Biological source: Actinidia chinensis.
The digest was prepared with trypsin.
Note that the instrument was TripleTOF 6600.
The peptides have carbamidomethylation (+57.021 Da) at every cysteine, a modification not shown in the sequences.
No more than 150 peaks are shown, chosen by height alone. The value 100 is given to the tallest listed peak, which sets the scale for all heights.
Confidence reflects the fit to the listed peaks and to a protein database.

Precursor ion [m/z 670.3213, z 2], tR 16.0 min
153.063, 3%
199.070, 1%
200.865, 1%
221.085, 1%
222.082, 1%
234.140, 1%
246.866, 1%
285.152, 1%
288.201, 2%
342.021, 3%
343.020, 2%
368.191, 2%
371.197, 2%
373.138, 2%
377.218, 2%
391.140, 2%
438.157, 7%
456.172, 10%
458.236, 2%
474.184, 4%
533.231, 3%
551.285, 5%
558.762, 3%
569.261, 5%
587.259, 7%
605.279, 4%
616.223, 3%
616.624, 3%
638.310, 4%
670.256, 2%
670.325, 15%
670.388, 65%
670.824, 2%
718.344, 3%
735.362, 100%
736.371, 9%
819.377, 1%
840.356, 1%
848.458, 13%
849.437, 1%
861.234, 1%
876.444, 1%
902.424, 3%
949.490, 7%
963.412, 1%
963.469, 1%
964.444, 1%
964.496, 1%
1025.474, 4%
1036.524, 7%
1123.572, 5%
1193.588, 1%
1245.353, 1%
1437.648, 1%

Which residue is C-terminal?
R, arginine.

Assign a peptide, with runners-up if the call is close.
  ESSSTLPSSSTTR (0.99)

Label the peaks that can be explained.
199.07: b2-H2O+
368.19: y7++
373.14: b4-H2O+
377.22: y3+
391.14: b4+
474.18: b5-H2O+
551.29: y5+
587.26: b6-H2O+
605.28: b6+
638.31: y6+
670.33: prec++
670.82: prec++ iso1
718.34: y7-NH3+
735.36: y7+
736.37: y7+ iso1
848.46: y8+
949.49: y9+
963.41: b10+
1036.52: y10+
1123.57: y11+
1193.59: y12-NH3+

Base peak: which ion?
The m/z 735.362 peak is y7+, meaning the last 7 residues (PSSSTTR), charge 1+.